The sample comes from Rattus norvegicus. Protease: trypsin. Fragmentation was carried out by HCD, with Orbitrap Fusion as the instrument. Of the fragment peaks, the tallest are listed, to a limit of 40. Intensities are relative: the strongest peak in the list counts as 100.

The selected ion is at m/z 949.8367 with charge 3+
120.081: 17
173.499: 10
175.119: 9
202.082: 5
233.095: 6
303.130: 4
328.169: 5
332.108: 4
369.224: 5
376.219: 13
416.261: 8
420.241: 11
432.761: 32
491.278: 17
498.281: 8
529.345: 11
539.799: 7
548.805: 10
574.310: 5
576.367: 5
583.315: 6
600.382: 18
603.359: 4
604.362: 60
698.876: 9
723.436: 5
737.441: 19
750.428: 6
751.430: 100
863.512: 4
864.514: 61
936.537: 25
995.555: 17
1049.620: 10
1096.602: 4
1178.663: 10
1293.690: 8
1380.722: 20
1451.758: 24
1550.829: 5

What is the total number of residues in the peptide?
The peptide has 23 residues.

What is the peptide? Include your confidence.
[+304.2071]-DAIFIMTSNVASDEIAQHALQLR - 0.99

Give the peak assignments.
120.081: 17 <F immonium>
173.499: 10 <?>
175.119: 9 <y1>
202.082: 5 <int SN>
233.095: 6 <int MT>
303.130: 4 <int TSN>
328.169: 5 <?>
332.108: 4 <int SDE>
369.224: 5 <y6^2+>
376.219: 13 <?>
416.261: 8 <y3>
420.241: 11 <b1>
432.761: 32 <?>
491.278: 17 <b2>
498.281: 8 <?>
529.345: 11 <y4>
539.799: 7 <?>
548.805: 10 <?>
574.310: 5 <?>
576.367: 5 <a3>
583.315: 6 <?>
600.382: 18 <y5>
603.359: 4 <?>
604.362: 60 <b3>
698.876: 9 <?>
723.436: 5 <a4>
737.441: 19 <y6>
750.428: 6 <?>
751.430: 100 <b4>
863.512: 4 <?>
864.514: 61 <b5>
936.537: 25 <y8>
995.555: 17 <b6>
1049.620: 10 <y9>
1096.602: 4 <b7>
1178.663: 10 <y10>
1293.690: 8 <y11>
1380.722: 20 <y12>
1451.758: 24 <y13>
1550.829: 5 <y14>

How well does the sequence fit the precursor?
Calc. m/z 949.8380, error -1.4 ppm.

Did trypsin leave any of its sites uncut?
It has none.